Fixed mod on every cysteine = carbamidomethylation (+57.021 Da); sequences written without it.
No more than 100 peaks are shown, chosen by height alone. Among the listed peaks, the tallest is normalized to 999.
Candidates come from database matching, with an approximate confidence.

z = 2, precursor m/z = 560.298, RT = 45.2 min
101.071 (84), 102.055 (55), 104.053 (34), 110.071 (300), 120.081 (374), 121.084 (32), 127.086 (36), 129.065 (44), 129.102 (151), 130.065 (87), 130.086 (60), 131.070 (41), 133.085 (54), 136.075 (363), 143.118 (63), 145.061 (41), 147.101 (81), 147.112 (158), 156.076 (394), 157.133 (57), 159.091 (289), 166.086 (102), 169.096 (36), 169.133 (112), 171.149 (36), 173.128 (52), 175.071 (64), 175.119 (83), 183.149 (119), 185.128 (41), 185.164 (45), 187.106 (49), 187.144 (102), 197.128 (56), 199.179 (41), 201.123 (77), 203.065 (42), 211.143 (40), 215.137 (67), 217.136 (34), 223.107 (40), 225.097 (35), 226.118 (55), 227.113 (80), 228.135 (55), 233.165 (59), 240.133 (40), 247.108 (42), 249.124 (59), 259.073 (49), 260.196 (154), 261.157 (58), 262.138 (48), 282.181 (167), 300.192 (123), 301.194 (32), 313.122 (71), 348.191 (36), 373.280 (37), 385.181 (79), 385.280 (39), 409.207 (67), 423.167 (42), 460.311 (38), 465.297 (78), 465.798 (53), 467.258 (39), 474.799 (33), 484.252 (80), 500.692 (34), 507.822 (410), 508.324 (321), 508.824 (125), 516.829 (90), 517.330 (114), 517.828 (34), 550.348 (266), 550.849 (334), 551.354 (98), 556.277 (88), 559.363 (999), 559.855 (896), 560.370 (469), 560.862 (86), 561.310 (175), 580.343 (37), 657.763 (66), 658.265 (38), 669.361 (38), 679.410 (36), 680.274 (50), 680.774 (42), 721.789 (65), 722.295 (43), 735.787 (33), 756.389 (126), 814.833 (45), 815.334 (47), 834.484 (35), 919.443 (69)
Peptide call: LAGPQLVQM[+15.9949]F [high]
Mods: oxidation on M9
Formula: C51H82N12O14S
Share of listed intensity explained: 9%
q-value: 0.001
Residues the ladder does not order: L1-A2, G3-Q5
Annotation:
166.086	y1
313.122	y2
185.128	b2
467.258	b5
580.343	b6
679.410	b7
249.124	y2-CH4SO
423.167	y3-H2O
157.133	a2
101.071	Q immonium
104.053	M immonium
120.081	F immonium
121.084	F immonium M+1

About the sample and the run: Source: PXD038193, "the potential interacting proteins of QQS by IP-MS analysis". The sample was prepared from Arabidopsis thaliana. Sample details: material: anthers; time: flower stage 12-15; genotype: QQS overexpression (35S:QQS-GFP); extract: anti-GFP immunoprecipitation. For digestion, trypsin was used. Acquisition details: instrument LTQ, fragmentation HCD.